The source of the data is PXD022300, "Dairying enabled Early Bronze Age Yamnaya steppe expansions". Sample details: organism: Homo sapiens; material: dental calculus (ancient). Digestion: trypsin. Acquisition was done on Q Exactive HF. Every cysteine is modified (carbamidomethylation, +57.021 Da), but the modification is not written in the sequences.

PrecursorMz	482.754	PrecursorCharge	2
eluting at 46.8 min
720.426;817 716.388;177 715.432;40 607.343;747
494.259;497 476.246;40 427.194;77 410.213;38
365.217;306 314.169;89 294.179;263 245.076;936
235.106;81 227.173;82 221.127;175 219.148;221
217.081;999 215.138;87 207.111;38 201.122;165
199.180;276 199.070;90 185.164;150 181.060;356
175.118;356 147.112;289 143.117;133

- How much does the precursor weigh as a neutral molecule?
  The neutral mass is 963.493 Da, from (m/z − 1.00728) × 2.

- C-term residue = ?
  It is lysine (K).

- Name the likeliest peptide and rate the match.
  DELIEAFK, 99%

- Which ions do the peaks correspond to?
  y1 147.112, int(LI-CO) 199.180, a2 217.081, int(LI) 227.173, b2 245.076, y2 294.179, int(IEA) 314.169, y3 365.217, y4-H2O 476.246, y4 494.259, y5 607.343, y6 720.426

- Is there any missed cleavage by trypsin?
  Missed sites: 0.

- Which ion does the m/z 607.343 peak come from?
  The peak at m/z 607.343 comes from y5, that is, the last 5 residues (IEAFK), charge 1+.

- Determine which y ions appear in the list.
  y1, y2, y3, y4, y5 and y6.

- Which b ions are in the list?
  b2.